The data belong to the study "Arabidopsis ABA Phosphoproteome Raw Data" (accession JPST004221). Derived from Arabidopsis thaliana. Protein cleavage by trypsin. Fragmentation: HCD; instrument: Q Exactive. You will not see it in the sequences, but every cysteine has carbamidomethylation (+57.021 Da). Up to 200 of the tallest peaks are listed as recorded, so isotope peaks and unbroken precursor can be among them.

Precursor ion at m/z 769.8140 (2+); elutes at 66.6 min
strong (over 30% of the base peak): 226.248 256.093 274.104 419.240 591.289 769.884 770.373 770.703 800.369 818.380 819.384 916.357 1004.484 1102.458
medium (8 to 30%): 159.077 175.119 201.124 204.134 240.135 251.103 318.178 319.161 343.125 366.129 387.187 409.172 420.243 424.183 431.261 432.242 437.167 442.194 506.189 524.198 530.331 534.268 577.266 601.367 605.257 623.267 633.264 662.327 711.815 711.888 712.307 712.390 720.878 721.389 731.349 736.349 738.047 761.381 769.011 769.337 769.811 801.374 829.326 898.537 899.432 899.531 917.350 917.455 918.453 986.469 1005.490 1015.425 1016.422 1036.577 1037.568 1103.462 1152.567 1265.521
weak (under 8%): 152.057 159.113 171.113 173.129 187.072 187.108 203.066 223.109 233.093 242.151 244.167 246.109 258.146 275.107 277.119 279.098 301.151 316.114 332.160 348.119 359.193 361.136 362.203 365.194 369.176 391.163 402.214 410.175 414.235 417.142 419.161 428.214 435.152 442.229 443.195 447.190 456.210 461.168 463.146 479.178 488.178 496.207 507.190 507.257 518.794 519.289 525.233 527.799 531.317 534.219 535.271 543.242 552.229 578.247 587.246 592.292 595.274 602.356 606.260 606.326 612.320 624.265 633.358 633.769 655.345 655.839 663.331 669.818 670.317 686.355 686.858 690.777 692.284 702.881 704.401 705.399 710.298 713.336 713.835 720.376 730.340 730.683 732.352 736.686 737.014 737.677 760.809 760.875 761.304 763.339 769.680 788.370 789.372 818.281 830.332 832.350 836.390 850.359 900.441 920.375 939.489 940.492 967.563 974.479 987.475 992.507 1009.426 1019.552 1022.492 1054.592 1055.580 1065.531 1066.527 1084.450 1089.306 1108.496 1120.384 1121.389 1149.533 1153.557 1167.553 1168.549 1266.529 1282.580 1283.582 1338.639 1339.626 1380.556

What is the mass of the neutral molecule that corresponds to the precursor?
That works out to 1537.613 Da: (m/z − 1.00728) × 2.

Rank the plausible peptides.
ASDYSVSS[Phospho]AGDPFR - 99%

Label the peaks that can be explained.
b2 at 159.077, internal-SV-28 at 159.113, y1 at 175.119, internal-SV at 187.108, internal-SD at 203.066, internal-YS-28 at 223.109, internal-YS-18 at 233.093, a3 at 246.109, internal-YS at 251.103, b3-18 at 256.093, b3 at 274.104, b3 isotope at 275.107, internal-DY at 279.098, internal-SDY-18 at 348.119, internal-SDY at 366.129, y3-17 at 402.214, a4 at 409.172, a4 isotope at 410.175, y3 at 419.240, y3 isotope at 420.243, b4 at 437.167, a5 at 496.207, b5-18 at 506.189, b5-18 isotope at 507.190, b5 at 524.198, y4 at 534.268, y4 isotope at 535.271, y5 at 591.289, y5 isotope at 592.292, a6 at 595.274, b6-18 at 605.257, b6-18 isotope at 606.260, b6 at 623.267, b6 isotope at 624.265, y11^2+ at 633.264, y11^2+ isotope at 633.769, y6 at 662.327, y6 isotope at 663.331, y12^2+ at 690.777, b7-18 at 692.284, b7 at 710.298, y7-98 at 731.349, y7-98 isotope at 732.352, prec-18^2+ at 760.809, prec-18^2+ isotope at 761.304, prec^2+ at 769.811, y8-98 at 818.380, y8-98 isotope at 819.384, y7 at 829.326, y7 isotope at 830.332, b9-98 at 850.359, y8 at 916.357, y9-98 at 917.455, y9-98 isotope at 918.453, y10-98 at 1004.484, y10-98 isotope at 1005.490, y9 at 1015.425, y9 isotope at 1016.422, y10-18 at 1084.450, y10 at 1102.458, y10 isotope at 1103.462, b11 at 1120.384, b11 isotope at 1121.389, y11-98 at 1167.553, y11-98 isotope at 1168.549, y11 at 1265.521, y11 isotope at 1266.529, y12-98 at 1282.580, y12-98 isotope at 1283.582, y12 at 1380.556

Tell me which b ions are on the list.
b2, b3, b4, b5, b6, b7 and b11.